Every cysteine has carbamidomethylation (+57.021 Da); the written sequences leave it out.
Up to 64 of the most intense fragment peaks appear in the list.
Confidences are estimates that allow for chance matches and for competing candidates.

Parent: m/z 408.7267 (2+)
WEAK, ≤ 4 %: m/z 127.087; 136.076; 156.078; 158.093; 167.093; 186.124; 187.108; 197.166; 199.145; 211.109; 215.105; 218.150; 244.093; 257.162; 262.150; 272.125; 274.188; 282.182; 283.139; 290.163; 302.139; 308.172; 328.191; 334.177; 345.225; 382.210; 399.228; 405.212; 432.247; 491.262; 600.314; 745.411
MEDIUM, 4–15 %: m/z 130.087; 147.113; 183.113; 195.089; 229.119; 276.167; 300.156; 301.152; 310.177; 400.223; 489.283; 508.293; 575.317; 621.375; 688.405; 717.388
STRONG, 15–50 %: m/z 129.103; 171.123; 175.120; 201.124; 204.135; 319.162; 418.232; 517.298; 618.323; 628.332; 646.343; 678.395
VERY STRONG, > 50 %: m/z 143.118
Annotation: y1-H2O (129.103), y1-NH3 (130.087), a2 (143.118), y1 (147.113), y2-H2O (186.124), y2-NH3 (187.108), internal-VV (199.145), internal-VE-CO (201.124), y2 (204.135), internal-VE-H2O (211.109), internal-VN[Deamidated] (215.105), internal-VE (229.119), internal-VN[Deamidated]G (272.125), b3 (300.156), y3-H2O (301.152), y3-NH3 (302.139), y3 (319.162), b4 (399.228), y4-H2O (400.223), y4 (418.232), y5 (517.298), y6-H2O (628.332), y6 (646.343), y7 (745.411)
Top candidate: AVEVVN[Deamidated]GK
Confidence: 99%
Theoretical neutral mass: 815.4389 Da
Precursor mass error: -0.0 ppm
Bond coverage: 7 of 7
Source protein: Enolase (eno, Q57D07)
Location: 66-73
Protein's organism: Brucella abortus
Precursor neutral mass: 815.439 Da

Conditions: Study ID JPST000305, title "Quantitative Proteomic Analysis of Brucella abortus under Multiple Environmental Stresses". Sample organism: Brucella abortus. Experimental condition: strain: 104-M; material: cells. The proteins underwent trypsin digestion. Acquisition instrument: Q Exactive.